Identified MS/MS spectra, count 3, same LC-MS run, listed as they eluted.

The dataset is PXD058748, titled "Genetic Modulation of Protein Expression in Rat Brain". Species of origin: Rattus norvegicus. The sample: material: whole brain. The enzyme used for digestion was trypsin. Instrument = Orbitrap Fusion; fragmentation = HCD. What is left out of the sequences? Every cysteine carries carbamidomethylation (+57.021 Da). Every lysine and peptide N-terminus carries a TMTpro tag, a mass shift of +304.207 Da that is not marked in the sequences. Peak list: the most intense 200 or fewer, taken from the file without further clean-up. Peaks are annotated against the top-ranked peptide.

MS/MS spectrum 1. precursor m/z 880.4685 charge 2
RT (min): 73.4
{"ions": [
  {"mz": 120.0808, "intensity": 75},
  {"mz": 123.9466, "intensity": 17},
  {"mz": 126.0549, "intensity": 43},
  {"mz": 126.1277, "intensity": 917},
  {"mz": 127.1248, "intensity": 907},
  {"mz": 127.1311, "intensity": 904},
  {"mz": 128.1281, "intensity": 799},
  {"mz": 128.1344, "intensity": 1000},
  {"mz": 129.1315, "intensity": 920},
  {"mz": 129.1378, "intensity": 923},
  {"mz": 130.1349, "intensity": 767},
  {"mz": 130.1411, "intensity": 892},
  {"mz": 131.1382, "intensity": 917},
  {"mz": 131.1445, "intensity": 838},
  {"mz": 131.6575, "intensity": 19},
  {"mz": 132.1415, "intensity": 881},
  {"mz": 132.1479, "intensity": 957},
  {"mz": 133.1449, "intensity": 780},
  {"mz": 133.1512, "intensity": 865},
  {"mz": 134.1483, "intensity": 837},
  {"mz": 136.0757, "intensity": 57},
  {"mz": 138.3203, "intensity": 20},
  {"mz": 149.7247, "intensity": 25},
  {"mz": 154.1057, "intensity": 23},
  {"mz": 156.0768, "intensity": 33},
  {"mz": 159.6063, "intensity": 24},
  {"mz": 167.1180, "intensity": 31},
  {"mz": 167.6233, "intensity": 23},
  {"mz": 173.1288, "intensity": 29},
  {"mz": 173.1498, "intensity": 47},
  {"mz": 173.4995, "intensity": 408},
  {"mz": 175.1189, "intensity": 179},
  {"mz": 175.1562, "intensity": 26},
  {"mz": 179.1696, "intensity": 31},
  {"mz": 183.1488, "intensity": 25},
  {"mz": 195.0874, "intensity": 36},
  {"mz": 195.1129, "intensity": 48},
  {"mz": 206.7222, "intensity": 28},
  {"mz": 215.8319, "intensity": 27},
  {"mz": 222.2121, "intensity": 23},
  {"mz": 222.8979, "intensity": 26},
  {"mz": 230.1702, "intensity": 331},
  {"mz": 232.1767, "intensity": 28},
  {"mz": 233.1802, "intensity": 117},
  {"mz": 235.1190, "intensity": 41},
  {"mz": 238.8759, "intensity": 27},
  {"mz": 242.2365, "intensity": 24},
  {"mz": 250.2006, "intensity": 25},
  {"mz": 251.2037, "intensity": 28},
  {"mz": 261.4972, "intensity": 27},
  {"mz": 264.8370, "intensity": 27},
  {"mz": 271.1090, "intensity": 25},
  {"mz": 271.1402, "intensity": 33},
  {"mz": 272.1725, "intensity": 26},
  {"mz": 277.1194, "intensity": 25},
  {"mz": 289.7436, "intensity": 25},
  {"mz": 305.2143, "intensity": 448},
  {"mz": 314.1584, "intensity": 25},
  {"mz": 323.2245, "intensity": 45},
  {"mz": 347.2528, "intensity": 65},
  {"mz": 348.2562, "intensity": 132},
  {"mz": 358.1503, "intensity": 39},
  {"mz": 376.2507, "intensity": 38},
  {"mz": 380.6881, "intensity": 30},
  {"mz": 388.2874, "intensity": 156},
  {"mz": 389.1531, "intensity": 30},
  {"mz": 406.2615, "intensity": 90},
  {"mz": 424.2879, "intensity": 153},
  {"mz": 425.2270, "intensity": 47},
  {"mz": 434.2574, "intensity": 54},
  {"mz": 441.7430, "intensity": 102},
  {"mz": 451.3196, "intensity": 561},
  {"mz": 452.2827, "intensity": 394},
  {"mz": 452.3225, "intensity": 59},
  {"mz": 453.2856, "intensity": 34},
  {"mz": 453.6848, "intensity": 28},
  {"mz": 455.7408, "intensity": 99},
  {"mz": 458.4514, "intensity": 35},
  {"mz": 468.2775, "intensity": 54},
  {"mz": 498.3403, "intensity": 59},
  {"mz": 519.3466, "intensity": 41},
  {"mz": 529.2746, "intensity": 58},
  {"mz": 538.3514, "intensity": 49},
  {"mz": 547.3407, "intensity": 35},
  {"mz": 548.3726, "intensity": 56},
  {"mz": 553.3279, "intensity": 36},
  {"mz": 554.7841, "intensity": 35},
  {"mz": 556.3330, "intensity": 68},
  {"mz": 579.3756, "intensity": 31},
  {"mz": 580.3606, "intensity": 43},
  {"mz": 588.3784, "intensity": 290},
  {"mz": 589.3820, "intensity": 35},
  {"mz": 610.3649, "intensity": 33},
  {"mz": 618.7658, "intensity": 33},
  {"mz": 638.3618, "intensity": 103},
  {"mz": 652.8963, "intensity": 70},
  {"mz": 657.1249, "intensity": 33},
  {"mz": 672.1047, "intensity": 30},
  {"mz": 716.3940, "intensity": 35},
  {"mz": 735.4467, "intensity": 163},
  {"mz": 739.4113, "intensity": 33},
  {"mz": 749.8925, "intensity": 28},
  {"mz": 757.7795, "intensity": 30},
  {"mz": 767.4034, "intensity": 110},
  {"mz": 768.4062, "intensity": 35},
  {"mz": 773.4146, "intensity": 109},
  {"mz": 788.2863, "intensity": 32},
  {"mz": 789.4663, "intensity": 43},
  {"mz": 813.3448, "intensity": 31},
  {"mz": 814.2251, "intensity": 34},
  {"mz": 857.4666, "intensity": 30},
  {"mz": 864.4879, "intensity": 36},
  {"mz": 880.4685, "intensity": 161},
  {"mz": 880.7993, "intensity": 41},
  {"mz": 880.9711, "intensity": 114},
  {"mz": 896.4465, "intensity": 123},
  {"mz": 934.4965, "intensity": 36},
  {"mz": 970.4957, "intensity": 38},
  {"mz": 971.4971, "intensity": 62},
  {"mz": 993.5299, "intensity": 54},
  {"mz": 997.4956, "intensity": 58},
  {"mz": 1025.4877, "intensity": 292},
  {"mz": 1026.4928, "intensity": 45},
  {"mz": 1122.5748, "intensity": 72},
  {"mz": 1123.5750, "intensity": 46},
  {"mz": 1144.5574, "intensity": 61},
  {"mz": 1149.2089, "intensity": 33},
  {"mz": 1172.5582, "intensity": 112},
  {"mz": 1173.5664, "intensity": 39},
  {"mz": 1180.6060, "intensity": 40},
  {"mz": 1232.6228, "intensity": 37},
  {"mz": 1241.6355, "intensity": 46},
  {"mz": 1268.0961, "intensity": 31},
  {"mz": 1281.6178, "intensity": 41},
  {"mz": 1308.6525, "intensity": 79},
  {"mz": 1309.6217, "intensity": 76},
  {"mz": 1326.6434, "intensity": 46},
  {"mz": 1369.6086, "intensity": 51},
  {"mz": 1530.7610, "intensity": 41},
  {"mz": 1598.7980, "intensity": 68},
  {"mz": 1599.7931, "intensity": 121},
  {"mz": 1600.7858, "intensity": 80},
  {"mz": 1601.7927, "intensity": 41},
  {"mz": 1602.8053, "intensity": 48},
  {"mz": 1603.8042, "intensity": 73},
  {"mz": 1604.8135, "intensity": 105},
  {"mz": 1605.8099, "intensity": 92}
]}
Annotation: y_1 = 451.3196, y_2 = 588.3784, y_3 = 735.4467, y_4 = 864.4879, y_5 = 993.5299, y_6 = 1122.5748, y_7 = 1308.6525, b_1 = 452.2827, b_2 = 638.3618, b_3 = 767.4034, b_4 = 896.4465, b_5 = 1025.4877, b_6 = 1172.5582, b_7 = 1309.6217, a_1 = 424.2879, a_2 = 610.3649, a_3 = 739.4113, a_5 = 997.4956, a_6 = 1144.5574, a_7 = 1281.6178, precursor++ = 880.4685, F immonium = 120.0808, tag ion = 305.2143, reporter = 126.1277, reporter = 127.1248, reporter = 127.1311, reporter = 128.1281, reporter = 128.1344, reporter = 129.1315, reporter = 129.1378, reporter = 130.1349, reporter = 130.1411, reporter = 131.1382, reporter = 131.1445, reporter = 132.1415, reporter = 132.1479, reporter = 133.1449, reporter = 133.1512, reporter = 134.1483, y_1 13C = 452.3225, b_1 13C = 453.2856, y_2 13C = 589.3820, b_3 13C = 768.4062, precursor++ 13C = 880.9711, b_5 13C = 1026.4928, y_6 13C = 1123.5750, b_6 13C = 1173.5664
Candidate: FWEEEFHK
Assignment confidence: firm
Elemental formula: C72[13C]14H120N14[15N]4O21
Mass error: -0.1 ppm
Backbone bonds with an ion: 7 of 7

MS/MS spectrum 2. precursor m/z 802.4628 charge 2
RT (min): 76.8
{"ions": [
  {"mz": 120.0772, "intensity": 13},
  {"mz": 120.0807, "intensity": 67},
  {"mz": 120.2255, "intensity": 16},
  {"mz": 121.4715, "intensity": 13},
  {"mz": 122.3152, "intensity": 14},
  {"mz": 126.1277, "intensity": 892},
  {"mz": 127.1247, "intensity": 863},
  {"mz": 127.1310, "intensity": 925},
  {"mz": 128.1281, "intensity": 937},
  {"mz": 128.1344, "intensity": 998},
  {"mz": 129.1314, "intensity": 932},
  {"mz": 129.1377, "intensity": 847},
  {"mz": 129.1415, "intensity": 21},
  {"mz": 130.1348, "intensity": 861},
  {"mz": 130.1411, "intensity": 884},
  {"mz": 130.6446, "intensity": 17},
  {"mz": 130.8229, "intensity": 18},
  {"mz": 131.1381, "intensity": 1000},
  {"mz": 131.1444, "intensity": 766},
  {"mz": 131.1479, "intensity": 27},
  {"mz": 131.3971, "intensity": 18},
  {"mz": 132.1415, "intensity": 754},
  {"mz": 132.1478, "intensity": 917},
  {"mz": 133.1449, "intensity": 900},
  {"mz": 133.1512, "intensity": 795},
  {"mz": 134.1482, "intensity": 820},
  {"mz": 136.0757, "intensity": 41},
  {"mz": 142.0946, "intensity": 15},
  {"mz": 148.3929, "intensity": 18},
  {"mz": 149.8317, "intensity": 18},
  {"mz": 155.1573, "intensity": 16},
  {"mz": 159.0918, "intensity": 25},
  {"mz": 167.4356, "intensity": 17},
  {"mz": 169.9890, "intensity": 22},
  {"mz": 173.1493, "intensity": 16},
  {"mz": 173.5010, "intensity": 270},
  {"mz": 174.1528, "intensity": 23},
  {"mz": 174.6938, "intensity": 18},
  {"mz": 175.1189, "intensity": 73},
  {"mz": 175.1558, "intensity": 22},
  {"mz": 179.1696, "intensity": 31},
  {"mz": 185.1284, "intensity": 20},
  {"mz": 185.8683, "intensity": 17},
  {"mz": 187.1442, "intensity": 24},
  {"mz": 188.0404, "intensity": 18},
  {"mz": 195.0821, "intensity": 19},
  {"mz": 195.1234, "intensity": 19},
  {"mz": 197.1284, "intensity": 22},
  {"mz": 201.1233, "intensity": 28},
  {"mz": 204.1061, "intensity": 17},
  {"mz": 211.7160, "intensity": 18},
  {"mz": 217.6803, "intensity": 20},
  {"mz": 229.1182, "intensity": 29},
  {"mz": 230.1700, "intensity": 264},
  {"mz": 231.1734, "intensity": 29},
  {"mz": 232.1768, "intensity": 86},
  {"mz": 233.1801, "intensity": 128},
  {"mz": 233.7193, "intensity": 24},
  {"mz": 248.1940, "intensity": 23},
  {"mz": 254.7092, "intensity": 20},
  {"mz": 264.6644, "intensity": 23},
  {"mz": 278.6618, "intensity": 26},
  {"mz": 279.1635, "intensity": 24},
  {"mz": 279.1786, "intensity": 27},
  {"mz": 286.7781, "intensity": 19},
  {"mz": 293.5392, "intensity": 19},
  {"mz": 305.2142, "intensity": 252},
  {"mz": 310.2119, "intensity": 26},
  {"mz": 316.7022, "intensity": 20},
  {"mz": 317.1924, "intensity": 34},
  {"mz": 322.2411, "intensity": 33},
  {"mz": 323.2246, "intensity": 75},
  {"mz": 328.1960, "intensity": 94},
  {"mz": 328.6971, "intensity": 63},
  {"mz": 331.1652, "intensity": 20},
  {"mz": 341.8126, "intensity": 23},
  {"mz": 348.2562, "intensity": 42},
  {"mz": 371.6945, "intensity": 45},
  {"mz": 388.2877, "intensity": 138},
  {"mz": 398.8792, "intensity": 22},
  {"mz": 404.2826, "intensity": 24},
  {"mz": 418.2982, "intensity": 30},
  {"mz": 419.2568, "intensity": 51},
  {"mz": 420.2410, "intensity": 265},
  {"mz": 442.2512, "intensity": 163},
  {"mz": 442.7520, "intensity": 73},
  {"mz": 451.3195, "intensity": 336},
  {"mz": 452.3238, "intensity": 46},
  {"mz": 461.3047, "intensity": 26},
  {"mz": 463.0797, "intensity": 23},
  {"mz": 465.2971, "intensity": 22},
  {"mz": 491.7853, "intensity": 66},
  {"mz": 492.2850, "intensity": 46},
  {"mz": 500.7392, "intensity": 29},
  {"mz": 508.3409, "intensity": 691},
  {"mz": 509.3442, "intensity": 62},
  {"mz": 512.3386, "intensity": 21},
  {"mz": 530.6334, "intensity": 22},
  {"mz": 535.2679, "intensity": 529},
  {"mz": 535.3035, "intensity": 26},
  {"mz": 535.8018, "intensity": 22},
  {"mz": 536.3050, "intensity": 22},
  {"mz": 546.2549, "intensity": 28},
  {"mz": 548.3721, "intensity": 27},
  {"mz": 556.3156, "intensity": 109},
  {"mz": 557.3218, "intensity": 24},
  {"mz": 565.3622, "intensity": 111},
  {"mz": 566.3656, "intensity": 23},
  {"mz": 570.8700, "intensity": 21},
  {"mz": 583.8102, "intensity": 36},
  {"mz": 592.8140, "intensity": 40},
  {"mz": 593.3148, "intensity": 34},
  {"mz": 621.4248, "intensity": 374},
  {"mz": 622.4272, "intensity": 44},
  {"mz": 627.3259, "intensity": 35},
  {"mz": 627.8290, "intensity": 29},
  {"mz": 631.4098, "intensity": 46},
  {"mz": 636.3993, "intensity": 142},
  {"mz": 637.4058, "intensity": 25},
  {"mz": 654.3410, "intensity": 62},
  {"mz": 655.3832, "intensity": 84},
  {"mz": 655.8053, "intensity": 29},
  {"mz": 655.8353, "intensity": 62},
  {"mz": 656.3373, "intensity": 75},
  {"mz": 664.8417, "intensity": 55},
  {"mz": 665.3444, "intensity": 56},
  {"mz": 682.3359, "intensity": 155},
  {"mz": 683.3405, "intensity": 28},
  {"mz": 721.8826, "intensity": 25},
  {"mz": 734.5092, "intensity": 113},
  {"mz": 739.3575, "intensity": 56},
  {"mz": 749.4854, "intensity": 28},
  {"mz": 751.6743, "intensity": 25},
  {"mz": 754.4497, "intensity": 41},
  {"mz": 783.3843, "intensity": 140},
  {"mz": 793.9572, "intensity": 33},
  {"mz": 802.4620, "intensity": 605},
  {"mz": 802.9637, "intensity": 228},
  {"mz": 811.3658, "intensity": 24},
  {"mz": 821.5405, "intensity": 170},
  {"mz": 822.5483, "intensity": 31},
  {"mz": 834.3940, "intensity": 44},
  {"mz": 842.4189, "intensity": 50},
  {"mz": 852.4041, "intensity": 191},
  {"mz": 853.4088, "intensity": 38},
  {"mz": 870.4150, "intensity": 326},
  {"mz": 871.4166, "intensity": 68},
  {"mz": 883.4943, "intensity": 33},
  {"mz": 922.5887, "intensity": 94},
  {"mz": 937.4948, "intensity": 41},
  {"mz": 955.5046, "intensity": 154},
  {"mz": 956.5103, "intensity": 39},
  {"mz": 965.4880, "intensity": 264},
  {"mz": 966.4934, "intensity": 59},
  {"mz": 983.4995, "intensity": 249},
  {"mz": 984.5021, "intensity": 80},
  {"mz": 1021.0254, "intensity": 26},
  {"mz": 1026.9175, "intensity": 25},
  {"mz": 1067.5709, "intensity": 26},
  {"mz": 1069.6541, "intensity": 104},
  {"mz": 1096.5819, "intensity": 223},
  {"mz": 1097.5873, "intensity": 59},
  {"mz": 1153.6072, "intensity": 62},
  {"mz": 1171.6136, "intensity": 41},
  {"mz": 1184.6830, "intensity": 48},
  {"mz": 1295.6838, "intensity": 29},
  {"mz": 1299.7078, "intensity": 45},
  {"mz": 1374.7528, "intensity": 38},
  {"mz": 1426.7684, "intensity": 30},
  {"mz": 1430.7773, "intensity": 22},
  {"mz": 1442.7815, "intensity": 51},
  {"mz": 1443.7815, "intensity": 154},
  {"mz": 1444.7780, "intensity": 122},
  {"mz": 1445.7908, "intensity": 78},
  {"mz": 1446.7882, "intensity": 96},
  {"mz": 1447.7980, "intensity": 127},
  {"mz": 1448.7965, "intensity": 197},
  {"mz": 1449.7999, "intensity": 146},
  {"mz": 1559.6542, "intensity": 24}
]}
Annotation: y_1 = 451.3195, y_2 = 508.3409, y_3 = 621.4248, y_4 = 734.5092, y_5 = 821.5405, y_6 = 922.5887, y_7 = 1069.6541, y_8 = 1184.6830, b_1 = 420.2410, b_2 = 535.2679, b_3 = 682.3359, b_4 = 783.3843, b_5 = 870.4150, b_6 = 983.4995, b_7 = 1096.5819, b_8 = 1153.6072, b_5-H2O = 852.4041, b_6-H2O = 965.4880, a_3 = 654.3410, a_5 = 842.4189, a_6 = 955.5046, precursor++ = 802.4620, SI internal = 201.1233, F immonium = 120.0807, tag ion = 305.2142, reporter = 126.1277, reporter = 127.1247, reporter = 127.1310, reporter = 128.1281, reporter = 128.1344, reporter = 129.1314, reporter = 129.1377, reporter = 129.1415, reporter = 130.1348, reporter = 130.1411, reporter = 131.1381, reporter = 131.1444, reporter = 131.1479, reporter = 132.1415, reporter = 132.1478, reporter = 133.1449, reporter = 133.1512, reporter = 134.1482, y_1 13C = 452.3238, y_2 13C = 509.3442, y_3 13C = 622.4272, b_3 13C = 683.3405, precursor++ 13C = 802.9637, y_5 13C = 822.5483, b_5-H2O 13C = 853.4088, b_5 13C = 871.4166, a_6 13C = 956.5103, b_6-H2O 13C = 966.4934, b_6 13C = 984.5021, b_7 13C = 1097.5873
Candidate: DDFTSIIGK
Assignment confidence: firm
Elemental formula: C60[13C]14H120N12[15N]4O22
Mass error: -0.2 ppm
Backbone bonds with an ion: 8 of 8

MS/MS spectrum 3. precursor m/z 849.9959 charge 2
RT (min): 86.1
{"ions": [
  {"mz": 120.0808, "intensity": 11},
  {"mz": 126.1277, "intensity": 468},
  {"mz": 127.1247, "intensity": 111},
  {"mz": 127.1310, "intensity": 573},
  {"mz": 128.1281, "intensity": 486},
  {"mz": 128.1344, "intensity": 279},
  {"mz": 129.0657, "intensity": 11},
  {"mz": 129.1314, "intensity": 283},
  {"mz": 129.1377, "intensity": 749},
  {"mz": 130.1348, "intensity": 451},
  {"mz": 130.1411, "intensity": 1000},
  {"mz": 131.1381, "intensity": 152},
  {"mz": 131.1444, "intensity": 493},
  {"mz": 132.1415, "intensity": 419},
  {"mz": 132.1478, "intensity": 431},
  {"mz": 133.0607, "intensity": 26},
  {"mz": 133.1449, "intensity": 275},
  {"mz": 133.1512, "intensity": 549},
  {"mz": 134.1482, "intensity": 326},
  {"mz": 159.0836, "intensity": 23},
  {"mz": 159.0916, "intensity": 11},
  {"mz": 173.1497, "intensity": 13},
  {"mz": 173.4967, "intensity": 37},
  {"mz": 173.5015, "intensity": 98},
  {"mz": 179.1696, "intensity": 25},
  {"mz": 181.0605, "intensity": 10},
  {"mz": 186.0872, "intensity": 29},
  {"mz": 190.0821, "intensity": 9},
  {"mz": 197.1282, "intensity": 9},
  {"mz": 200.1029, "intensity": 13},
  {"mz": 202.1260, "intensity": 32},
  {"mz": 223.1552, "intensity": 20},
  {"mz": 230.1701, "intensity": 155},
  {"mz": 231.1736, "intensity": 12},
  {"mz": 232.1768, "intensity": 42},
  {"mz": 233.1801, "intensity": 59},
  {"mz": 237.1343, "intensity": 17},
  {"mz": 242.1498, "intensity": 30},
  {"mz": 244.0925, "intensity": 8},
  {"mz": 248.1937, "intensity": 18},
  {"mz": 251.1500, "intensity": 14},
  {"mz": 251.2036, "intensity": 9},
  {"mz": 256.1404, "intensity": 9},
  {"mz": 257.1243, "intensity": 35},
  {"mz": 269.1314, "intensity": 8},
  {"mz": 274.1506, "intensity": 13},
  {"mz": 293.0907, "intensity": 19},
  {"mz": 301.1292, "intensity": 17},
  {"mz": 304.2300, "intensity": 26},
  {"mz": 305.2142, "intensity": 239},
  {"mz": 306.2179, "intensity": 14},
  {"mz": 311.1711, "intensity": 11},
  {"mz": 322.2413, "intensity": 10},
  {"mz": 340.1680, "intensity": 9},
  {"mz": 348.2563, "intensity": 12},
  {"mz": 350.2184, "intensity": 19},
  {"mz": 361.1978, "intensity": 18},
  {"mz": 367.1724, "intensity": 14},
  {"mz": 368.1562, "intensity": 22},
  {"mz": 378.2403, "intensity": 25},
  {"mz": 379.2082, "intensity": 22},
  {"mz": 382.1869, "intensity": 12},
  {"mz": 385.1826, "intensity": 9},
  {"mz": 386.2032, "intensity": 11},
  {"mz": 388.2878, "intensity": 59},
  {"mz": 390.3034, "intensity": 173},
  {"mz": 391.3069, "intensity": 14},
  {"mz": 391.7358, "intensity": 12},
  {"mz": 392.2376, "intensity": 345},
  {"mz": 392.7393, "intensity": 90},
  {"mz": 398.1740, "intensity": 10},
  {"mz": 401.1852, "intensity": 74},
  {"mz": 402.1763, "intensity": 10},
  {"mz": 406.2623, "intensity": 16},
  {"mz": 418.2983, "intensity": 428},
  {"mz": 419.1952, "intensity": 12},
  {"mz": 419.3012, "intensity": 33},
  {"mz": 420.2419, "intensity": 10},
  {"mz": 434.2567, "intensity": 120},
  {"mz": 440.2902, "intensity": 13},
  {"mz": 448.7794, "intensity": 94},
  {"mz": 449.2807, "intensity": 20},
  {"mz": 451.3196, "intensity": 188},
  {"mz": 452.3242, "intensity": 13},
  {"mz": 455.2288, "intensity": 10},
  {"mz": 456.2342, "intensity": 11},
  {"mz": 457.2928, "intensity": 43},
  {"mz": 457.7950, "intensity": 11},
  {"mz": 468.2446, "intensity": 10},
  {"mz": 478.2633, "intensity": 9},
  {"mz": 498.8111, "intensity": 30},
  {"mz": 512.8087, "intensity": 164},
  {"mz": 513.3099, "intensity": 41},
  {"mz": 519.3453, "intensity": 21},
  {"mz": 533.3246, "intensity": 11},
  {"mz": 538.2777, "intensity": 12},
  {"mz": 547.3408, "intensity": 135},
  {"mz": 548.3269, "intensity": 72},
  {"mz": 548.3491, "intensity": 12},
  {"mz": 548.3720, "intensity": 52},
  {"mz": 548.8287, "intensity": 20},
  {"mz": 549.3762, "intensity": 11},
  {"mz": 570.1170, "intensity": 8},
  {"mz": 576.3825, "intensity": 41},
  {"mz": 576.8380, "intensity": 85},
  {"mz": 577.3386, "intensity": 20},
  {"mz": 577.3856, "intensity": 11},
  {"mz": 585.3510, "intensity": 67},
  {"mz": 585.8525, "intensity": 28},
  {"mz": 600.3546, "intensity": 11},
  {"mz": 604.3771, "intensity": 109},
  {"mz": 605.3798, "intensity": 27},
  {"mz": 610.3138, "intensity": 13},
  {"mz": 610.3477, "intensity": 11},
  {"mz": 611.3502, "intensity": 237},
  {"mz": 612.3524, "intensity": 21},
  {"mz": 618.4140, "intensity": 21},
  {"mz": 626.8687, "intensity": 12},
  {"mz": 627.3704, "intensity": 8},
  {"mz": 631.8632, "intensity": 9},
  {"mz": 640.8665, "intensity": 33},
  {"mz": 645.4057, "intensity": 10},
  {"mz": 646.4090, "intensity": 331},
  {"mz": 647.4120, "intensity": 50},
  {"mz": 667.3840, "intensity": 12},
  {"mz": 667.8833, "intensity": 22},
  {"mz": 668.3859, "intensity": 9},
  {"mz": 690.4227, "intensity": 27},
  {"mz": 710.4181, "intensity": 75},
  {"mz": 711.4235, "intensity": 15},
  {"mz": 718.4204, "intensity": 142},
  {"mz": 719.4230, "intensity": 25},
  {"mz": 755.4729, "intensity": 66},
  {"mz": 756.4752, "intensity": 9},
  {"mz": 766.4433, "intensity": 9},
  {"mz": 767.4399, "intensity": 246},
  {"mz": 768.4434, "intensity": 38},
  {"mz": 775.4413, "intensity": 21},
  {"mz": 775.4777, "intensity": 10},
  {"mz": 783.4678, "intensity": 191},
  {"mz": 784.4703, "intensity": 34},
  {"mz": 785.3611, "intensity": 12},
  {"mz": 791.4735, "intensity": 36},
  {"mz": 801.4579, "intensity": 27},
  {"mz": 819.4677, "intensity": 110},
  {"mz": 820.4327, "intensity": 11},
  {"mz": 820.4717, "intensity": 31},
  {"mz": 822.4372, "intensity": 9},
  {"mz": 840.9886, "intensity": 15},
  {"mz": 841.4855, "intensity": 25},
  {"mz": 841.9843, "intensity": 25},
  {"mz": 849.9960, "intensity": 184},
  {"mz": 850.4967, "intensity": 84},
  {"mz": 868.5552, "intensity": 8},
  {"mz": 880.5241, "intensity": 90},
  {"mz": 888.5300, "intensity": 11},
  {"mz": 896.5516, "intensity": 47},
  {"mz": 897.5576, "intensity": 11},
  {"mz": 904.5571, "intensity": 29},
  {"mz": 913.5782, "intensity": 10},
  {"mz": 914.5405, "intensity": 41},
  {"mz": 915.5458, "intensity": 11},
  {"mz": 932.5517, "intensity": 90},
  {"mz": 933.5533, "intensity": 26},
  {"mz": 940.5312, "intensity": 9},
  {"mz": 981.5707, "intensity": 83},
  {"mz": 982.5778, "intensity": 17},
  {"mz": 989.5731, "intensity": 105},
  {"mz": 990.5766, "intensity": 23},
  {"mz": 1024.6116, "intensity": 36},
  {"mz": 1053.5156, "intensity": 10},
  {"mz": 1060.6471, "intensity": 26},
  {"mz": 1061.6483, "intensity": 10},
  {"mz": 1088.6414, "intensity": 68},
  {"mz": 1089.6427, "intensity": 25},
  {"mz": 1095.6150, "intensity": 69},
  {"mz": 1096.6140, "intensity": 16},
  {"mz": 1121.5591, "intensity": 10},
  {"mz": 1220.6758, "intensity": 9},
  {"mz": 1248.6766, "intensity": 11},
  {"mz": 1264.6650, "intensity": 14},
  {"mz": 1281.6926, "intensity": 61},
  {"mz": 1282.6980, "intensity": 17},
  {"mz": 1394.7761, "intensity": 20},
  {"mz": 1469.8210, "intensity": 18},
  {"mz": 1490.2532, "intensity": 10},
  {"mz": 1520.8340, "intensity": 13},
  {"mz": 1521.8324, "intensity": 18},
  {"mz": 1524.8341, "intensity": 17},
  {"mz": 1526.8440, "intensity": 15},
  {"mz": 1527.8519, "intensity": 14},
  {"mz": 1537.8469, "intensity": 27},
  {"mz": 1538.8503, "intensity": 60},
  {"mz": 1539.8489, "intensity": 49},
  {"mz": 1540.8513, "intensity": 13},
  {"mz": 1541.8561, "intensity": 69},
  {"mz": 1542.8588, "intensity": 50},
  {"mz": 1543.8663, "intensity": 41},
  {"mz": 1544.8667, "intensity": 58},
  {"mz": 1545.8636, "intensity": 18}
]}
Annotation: y_1 = 451.3196, y_2 = 611.3502, y_3 = 710.4181, y_4 = 767.4399, y_5 = 880.5241, y_6 = 981.5707, y_7 = 1095.6150, y_8 = 1281.6926, b_1 = 418.2983, b_2 = 604.3771, b_3 = 718.4204, b_4 = 819.4677, b_5 = 932.5517, b_6 = 989.5731, b_7 = 1088.6414, b_8 = 1248.6766, y_8-NH3 = 1264.6650, b_4-H2O = 801.4579, b_5-H2O = 914.5405, a_1 = 390.3034, a_2 = 576.3825, a_3 = 690.4227, a_4 = 791.4735, a_5 = 904.5571, a_7 = 1060.6471, a_8 = 1220.6758, precursor-H2O++ = 840.9886, precursor-NH3++ = 841.4855, precursor++ = 849.9960, NTLG internal = 386.2032, WNT internal = 402.1763, W immonium = 159.0916, tag ion = 305.2142, reporter = 126.1277, reporter = 127.1247, reporter = 127.1310, reporter = 128.1281, reporter = 128.1344, reporter = 129.1314, reporter = 129.1377, reporter = 130.1348, reporter = 130.1411, reporter = 131.1381, reporter = 131.1444, reporter = 132.1415, reporter = 132.1478, reporter = 133.1449, reporter = 133.1512, reporter = 134.1482, tag ion 13C = 306.2179, a_1 13C = 391.3069, b_1 13C = 419.3012, y_1 13C = 452.3242, a_2 13C = 577.3856, b_2 13C = 605.3798, y_2 13C = 612.3524, y_3 13C = 711.4235, b_3 13C = 719.4230, y_4 13C = 768.4434, b_4 13C = 820.4717, precursor-NH3++ 13C = 841.9843, precursor++ 13C = 850.4967, b_5-H2O 13C = 915.5458, b_5 13C = 933.5533, y_6 13C = 982.5778, b_6 13C = 990.5766, a_7 13C = 1061.6483, b_7 13C = 1089.6427, y_7 13C = 1096.6140, y_8 13C = 1282.6980
Candidate: LWNTLGVCK
Assignment confidence: firm
Elemental formula: C65[13C]14H129N15[15N]4O19S
Mass error: -0.7 ppm
Backbone bonds with an ion: 8 of 8